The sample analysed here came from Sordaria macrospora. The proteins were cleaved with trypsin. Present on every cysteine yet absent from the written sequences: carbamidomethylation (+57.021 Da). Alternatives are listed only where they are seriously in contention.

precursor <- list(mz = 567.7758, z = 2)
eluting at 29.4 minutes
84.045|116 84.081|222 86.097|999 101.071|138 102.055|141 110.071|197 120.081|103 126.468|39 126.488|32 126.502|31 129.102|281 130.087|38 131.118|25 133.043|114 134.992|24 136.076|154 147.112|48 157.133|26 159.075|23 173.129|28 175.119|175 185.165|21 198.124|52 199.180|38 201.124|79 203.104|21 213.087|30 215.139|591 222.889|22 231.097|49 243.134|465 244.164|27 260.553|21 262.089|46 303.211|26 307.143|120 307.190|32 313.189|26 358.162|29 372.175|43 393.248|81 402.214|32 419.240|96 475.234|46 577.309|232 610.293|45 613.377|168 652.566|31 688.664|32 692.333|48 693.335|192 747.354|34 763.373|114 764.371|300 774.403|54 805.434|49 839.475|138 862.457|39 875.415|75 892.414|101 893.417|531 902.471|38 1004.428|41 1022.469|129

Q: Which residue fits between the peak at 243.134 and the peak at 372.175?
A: The gap comes to 129.041. The residue that fits is glutamate (E), residue mass 129.043.

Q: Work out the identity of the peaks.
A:
| m/z | ion |
|---|---|
| 175.119 | y1 |
| 419.240 | y3 |
| 577.309 | y5 |
| 692.333 | y6 |
| 763.373 | y7 |
| 892.414 | y8 |
| 243.134 | b2 |
| 372.175 | b3 |
| 402.214 | y3-NH3 |
| 1004.428 | y9-NH3 |
| 215.139 | a2 |
| 159.075 | int GT |
| 84.045 | E-H2O immonium |
| 86.097 | L/I immonium |
| 102.055 | E immonium |
| 120.081 | F immonium |

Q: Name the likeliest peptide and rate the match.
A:
#1 LEEADGTPFR - 99%

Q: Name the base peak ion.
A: The peak at m/z 86.097 is assigned to L/I immonium, which represents the immonium ion of leucine or isoleucine.

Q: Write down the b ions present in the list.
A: b2 and b3.